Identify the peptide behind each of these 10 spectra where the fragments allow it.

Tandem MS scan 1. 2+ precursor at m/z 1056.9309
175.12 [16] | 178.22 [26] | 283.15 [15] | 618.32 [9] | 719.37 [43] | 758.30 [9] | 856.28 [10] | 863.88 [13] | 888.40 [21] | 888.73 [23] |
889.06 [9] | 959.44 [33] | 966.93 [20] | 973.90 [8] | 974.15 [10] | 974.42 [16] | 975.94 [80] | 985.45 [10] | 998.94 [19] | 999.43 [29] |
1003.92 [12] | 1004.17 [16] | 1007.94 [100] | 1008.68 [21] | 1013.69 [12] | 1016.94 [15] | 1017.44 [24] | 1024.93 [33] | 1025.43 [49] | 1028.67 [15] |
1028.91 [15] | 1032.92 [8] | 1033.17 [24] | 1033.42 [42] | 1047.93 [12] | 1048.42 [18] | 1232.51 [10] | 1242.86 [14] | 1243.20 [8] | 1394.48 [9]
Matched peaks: nothing assigned
Interpretation: unidentified
Observed mass: 2111.847 Da

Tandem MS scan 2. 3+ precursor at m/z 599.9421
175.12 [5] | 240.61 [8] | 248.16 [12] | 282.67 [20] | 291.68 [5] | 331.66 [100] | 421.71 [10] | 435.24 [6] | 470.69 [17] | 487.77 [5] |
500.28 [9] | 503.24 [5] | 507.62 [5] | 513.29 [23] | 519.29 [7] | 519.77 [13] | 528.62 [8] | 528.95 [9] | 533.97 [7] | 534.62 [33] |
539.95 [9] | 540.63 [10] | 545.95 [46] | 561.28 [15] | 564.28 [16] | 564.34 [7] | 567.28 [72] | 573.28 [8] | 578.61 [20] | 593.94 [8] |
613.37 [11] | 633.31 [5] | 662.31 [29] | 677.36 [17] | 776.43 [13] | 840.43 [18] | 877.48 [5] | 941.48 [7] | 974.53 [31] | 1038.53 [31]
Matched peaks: 175.12 y1 | 435.24 y3 | 564.28 y4 | 677.36 y5 | 840.43 y6 | 941.48 y7 | 1038.53 y8 | 519.77 y8++ | 240.61 b3++ | 500.28 y4-CH4SO | 613.37 y5-CH4SO | 776.43 y6-CH4SO | 877.48 y7-CH4SO | 974.53 y8-CH4SO | 487.77 y8-CH4SO++ | 248.16 b4-H3PO4++ | 662.31 b5-H3PO4 | 331.66 b5-H3PO4++ | 470.69 b7-H2O++ | 633.31 b10-H3PO4++ | 567.28 prec-H3PO4+++ | 578.61 prec-CH4SO+++ | 593.94 prec-H2O+++
Interpretation: RRS(ph)LS(ph)PTYIELM(ox)R, near certain
Monoisotopic mass: 1796.8046 Da | Intensity explained: 67% | Bonds covered: 8 of 12 | Source protein: Titin (Ttn, A2ASS6) | Observed mass: 1796.804 Da

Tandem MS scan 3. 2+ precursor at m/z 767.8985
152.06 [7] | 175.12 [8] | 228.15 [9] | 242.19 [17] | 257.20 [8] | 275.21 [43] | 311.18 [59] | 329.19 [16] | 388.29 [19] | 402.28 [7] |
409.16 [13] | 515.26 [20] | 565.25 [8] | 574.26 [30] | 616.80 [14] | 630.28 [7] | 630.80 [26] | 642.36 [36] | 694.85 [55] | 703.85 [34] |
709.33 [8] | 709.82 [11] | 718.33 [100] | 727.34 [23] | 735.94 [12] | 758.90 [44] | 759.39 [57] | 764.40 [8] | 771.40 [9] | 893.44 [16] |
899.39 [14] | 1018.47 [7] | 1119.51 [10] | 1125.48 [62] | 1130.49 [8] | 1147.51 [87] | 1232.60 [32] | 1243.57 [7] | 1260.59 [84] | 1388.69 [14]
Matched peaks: 275.21 y2 | 388.29 y3 | 764.40 y6 | 893.44 y7 | 642.36 b5 | 771.40 b6 | 1018.47 b8 | 1147.51 b9 | 574.26 b9++ | 1260.59 b10 | 630.80 b10++ | 1388.69 b11 | 694.85 b11++ | 257.20 y2-H2O | 1119.51 y9-H2O | 1232.60 y10-H2O | 616.80 y10-H2O++ | 1130.49 b9-NH3 | 565.25 b9-H2O++ | 1243.57 b10-NH3 | 758.90 prec-H2O++ | 759.39 prec-NH3++ | 242.19 int KL
Interpretation: RKLEDEC(cam)SELKK, near certain
Monoisotopic mass: 1533.7821 Da | Intensity explained: 61% | Bonds covered: 6 of 11 | Observed mass: 1533.782 Da

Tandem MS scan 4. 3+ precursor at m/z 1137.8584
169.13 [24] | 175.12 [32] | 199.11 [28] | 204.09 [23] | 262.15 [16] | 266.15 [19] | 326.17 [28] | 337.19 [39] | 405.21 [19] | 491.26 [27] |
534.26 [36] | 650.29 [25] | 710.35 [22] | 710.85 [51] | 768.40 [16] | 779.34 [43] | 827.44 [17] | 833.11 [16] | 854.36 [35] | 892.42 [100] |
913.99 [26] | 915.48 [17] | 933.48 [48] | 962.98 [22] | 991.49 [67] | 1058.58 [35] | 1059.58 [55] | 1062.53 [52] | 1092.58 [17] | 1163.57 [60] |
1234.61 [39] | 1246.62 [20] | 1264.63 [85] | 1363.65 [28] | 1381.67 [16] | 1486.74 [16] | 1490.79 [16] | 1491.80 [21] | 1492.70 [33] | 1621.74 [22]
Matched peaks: nothing assigned
Interpretation: unknown
Observed mass: 3410.553 Da

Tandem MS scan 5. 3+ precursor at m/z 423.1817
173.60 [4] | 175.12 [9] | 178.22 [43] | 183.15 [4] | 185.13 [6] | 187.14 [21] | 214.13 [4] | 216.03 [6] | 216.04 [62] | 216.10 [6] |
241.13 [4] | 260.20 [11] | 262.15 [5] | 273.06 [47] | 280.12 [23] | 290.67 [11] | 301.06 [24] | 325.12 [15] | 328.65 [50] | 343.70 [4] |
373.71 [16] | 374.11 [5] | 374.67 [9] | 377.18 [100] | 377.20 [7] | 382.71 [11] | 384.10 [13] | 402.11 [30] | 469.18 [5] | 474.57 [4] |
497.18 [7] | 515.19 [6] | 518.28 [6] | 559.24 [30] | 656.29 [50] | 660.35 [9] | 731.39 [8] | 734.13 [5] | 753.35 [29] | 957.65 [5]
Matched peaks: 175.12 y1 | 262.15 y2 | 559.24 y4 | 280.12 y4++ | 656.29 y5 | 328.65 y5++ | 753.35 y6 | 377.18 y6++ | 301.06 b2 | 402.11 b3 | 515.19 b4 | 384.10 b3-H2O | 497.18 b4-H2O | 273.06 a2 | 374.11 a3 | 216.04 imm(Y(ph))
Interpretation: GY(ph)TLPPHC(cam)SR, near certain
Monoisotopic mass: 1266.5217 Da | Intensity explained: 69% | Bonds covered: 7 of 9 | Source protein: Creatine kinase M-type (Ckm, P07310) | Observed mass: 1266.523 Da

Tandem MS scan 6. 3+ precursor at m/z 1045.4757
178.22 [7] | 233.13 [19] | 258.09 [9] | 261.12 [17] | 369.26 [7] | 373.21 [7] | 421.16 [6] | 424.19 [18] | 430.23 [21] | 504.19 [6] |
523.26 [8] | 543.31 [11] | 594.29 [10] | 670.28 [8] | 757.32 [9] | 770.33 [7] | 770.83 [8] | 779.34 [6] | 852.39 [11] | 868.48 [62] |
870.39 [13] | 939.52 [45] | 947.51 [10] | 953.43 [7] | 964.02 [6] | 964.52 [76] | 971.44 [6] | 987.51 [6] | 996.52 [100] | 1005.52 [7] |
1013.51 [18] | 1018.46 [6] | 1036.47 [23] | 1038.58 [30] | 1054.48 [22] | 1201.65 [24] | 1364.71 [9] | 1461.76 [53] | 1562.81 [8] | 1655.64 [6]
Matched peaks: 373.21 y3 | 430.23 y4 | 543.31 y5 | 868.48 y8 | 939.52 y9 | 1038.58 y10 | 1201.65 y11 | 1364.71 y12 | 1461.76 y13 | 1562.81 y14 | 670.28 b6 | 757.32 b7 | 870.39 b8 | 971.44 b9 | 852.39 b8-H2O | 953.43 b9-H2O | 1054.48 b10-H3PO4 | 1655.64 b14-H2O | 233.13 int PY-CO | 258.09 int PC(cam) | 261.12 int PY | 421.16 int PC(cam)Y | 424.19 int PYY | 523.26 int PYYV | 594.29 int PYYVA
Interpretation: ETTSHNSLTT(ph)PC(cam)YTPYYVAPEVLGPEK, likely; alternatively ETTSHNSLTTPC(cam)Y(ph)TPYYVAPEVLGPEK, long shot; alternatively ETTSHNSLTTPC(cam)YT(ph)PYYVAPEVLGPEK, long shot
The site of the modification is ambiguous.
Source protein: MAP kinase-activated protein kinase 2 (Mapkapk2, P49138) | Observed mass: 3133.405 Da

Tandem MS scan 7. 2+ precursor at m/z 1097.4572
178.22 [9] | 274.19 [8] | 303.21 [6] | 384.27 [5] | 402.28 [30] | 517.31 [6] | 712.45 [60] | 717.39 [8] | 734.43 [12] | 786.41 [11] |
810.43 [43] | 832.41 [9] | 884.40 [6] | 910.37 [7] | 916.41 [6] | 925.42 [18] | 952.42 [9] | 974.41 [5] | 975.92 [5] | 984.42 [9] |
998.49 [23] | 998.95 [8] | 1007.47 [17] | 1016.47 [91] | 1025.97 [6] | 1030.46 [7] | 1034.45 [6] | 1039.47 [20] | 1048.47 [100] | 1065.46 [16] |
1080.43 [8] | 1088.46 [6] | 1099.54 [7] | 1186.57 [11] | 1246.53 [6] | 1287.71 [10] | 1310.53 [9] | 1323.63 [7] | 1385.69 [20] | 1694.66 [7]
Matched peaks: 303.21 y2 | 402.28 y3 | 517.31 y4 | 717.39 y6 | 884.40 y7 | 974.41 y16++ | 910.37 b7 | 1310.53 b11 | 384.27 y3-H2O | 786.41 y7-H3PO4 | 998.49 y9-H3PO4 | 1099.54 y10-H3PO4 | 1186.57 y11-H3PO4 | 1323.63 y12-H3PO4 | 925.42 y16-H3PO4++ | 1034.45 b9-CH4SO | 1080.43 b9-H2O | 1246.53 b11-CH4SO | 1694.66 b15-H3PO4 | 1048.47 prec-H3PO4++ | 1065.46 prec-CH4SO++ | 1088.46 prec-H2O++
Interpretation: VM(ox)HTQC(cam)HSTPDS(ph)AEDVRK, very likely
Monoisotopic mass: 2192.8980 Da | Intensity explained: 47% | Bonds covered: 7 of 17 | Source protein: Alpha-2-HS-glycoprotein (Ahsg, P29699) | Observed mass: 2192.900 Da

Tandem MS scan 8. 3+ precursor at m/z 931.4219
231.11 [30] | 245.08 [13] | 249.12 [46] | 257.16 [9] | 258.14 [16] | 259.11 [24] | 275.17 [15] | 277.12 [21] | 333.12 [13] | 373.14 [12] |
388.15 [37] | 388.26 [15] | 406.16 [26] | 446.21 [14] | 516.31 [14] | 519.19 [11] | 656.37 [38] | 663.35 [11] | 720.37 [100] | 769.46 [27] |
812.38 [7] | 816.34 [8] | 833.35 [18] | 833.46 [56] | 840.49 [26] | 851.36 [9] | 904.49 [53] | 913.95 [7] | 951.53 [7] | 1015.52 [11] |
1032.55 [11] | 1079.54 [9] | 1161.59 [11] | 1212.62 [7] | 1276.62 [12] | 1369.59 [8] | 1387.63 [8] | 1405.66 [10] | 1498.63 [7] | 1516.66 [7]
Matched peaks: 275.17 y2 | 388.26 y3 | 516.31 y4 | 663.35 y5 | 720.37 y6 | 833.46 y7 | 904.49 y8 | 1032.55 y9 | 1161.59 y10 | 1276.62 y11 | 1405.66 y12 | 277.12 b2 | 406.16 b3 | 851.36 b7 | 816.34 b13++ | 257.16 y2-H2O | 258.14 y2-NH3 | 656.37 y6-CH4SO | 769.46 y7-CH4SO | 840.49 y8-CH4SO | 1015.52 y9-NH3 | 1212.62 y11-CH4SO | 1079.54 y19-H3PO4++ | 259.11 b2-H2O | 388.15 b3-H2O | 519.19 b4-H2O | 833.35 b7-H2O | 1369.59 b11-H2O | 1498.63 b12-H2O | 249.12 a2 | 245.08 int ED | 333.12 int MSN | 373.14 int DEQ | 446.21 int MSNL
Interpretation: EFEMSNLQS(ph)KIEDEQALGM(ox)QLQK, very likely; alternatively EFEMS(ph)NLQSKIEDEQALGM(ox)QLQK, long shot
The site of the modification is ambiguous.
Monoisotopic mass: 2791.2446 Da | Intensity explained: 92% | Bonds covered: 14 of 22 | Observed mass: 2791.244 Da

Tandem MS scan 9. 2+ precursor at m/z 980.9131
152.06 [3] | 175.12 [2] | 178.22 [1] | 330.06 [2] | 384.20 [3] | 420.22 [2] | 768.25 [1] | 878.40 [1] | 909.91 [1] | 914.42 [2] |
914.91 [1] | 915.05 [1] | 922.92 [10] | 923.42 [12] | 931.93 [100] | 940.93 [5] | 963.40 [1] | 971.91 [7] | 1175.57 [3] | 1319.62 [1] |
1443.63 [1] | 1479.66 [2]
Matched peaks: nothing assigned
Interpretation: no confident match
Observed mass: 1959.812 Da

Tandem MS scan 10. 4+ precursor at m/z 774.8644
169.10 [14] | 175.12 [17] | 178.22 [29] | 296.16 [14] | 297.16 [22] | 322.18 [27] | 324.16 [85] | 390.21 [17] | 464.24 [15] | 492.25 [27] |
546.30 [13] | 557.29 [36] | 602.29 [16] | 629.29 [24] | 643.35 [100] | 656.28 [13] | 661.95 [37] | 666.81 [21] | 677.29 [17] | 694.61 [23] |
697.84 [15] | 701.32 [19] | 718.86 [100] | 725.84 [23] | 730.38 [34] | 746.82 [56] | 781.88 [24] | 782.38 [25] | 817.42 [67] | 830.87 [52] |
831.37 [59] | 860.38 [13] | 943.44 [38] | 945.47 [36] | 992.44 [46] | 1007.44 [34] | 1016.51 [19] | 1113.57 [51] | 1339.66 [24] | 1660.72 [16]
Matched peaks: 175.12 y1 | 390.21 y3 | 546.30 y5 | 643.35 y6 | 322.18 y6++ | 730.38 y7 | 817.42 y8 | 945.47 y9 | 1016.51 y10 | 1113.57 y11 | 557.29 y11++ | 1339.66 y13 | 718.86 y14++ | 860.38 b7 | 1007.44 b8 | 602.29 b10++ | 666.81 b11++ | 746.82 b12++ | 1660.72 b14 | 830.87 b14++ | 992.44 b17++ | 464.24 y9-H2O++ | 697.84 b12-H3PO4++ | 781.88 b14-H3PO4++ | 169.10 int PA | 297.16 int PAQ | 324.16 int PPE | 492.25 int PAPPE | 782.38 b14-H3PO4++ iso1 | 831.37 b14++ iso1
Interpretation: RANTLS(ph)HFPVEC(cam)PAPPEPAQSSPGVSQR, toss-up; alternatively RANT(ph)LSHFPVEC(cam)PAPPEPAQSSPGVSQR, toss-up
The site of the modification is ambiguous.
Source protein: TBC1 domain family member 1 (Tbc1d1, Q60949) | Observed mass: 3095.428 Da

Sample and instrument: Source organism: Mus musculus.